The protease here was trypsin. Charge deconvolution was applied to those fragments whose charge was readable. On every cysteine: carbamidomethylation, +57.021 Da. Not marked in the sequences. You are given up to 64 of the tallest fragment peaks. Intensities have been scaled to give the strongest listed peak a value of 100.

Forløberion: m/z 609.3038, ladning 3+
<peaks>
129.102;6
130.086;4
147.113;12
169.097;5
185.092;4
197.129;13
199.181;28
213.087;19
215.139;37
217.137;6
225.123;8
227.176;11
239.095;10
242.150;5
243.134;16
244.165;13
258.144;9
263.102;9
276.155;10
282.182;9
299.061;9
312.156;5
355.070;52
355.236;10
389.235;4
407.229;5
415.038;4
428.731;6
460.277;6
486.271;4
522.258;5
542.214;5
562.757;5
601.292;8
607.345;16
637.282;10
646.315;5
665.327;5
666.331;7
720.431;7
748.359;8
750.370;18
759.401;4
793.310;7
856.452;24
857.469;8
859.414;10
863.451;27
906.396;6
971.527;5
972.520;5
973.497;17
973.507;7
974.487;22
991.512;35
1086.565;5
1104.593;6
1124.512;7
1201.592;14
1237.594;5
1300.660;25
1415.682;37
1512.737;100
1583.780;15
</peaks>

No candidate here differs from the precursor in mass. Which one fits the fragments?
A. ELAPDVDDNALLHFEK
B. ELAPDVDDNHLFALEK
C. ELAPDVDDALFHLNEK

Best fit: B

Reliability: very strong, 99%
Identified fragments: 147.113 y1; 276.155 y2; 389.235 y3; 460.277 y4; 607.345 y5; 720.431 y6; 971.527 y8; 486.271 y8²⁺; 1086.565 y9; 1201.592 y10; 601.292 y10²⁺; 1300.660 y11; 1415.682 y12; 1512.737 y13; 1583.780 y14; 243.134 b2; 129.102 y1-H2O; 130.086 y1-NH3; 258.144 y2-H2O; 748.359 y13-NH3²⁺; 225.123 b2-H2O; 215.139 a2; 169.097 internal-AP; 185.092 internal-PD-CO; 213.087 internal-PD; 282.182 internal-LAP; 312.156 internal-PDV; 542.214 internal-PDVDD